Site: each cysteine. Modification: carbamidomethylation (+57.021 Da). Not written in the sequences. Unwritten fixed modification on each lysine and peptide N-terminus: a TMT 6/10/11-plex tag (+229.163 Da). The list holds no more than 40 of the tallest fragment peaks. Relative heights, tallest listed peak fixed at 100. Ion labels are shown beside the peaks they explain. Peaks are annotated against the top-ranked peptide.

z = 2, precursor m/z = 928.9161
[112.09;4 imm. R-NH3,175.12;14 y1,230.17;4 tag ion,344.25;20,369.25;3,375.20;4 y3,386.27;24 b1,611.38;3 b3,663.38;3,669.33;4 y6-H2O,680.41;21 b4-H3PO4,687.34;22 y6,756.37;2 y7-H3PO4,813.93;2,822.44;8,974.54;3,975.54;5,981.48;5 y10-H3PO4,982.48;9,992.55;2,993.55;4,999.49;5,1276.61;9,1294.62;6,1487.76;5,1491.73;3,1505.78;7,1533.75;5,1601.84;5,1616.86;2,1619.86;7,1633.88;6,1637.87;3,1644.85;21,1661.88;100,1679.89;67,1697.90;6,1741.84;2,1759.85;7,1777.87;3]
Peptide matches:
1. RPQS[Phospho]PGAS[Phospho]PSQAER (moderate, 80%)
2. RPQS[Phospho]PGASPS[Phospho]QAER (very weak, 20%)
The doubt is over which residue is modified.
Source protein: Msx2-interacting protein (SPEN, Q96T58) | Residues: 733-746 | Organism: Homo sapiens | Measured neutral mass: 1855.818 Da

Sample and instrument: Sample: Homo sapiens. Experimental condition: strain: iPSC line with NKX2-1 GFP and SFTPC tdTomato reporters; material: iPSC-derived alveolar epithelial type 2 cells; genotype: doxycycline-inducible KRAS G12D in AAVS1; extract: phosphopeptide enrichment; tmt mix: doxycycline vs vehicle. The proteins underwent trypsin digestion. Instrument: Q Exactive HF-X. These are deconvoluted peaks, so an ion of higher charge, the precursor included, can appear at its 1+ m/z.